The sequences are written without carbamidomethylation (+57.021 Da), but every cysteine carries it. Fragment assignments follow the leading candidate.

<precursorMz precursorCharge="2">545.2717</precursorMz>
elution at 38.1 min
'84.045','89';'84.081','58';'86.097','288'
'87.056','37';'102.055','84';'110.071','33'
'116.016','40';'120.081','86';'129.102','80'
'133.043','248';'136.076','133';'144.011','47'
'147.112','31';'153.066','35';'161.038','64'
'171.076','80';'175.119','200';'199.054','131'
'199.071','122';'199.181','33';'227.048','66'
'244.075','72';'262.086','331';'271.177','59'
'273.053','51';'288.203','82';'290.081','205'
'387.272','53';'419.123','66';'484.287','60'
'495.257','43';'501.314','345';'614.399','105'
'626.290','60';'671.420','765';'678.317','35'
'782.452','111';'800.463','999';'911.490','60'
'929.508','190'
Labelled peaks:
y7+ 800.463
y6+ 671.420
y4+ 501.314
a2+ 262.086
immonium L/I 86.097
a1+ 133.043
b2+ 290.081
y1+ 175.119
y8+ 929.508
y7-H2O+ 782.452
y5+ 614.399
immonium E-H2O 84.045
immonium E 102.055
y2+ 288.203
b3+ 419.123
y8-H2O+ 911.490
y4-NH3+ 484.287
y2-NH3+ 271.177
y3+ 387.272
immonium N 87.056
Sequence: CEEGINVLR (99%)
PTMs: only the fixed ones
Molecular formula: C44H76N14O16S
Precursor mass error: +0.4 ppm
Bonds covered: 8 of 8
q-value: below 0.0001
Protein's organism: Schistosoma mansoni
Observed mass: 1088.529 Da

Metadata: The sample under study is from Schistosoma mansoni. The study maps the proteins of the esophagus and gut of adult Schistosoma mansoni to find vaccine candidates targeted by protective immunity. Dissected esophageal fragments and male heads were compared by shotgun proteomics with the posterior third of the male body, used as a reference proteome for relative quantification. The sample: material: esophageal fragment; time: adult, 45 days after mouse infection. Proteins were proteolysed with trypsin.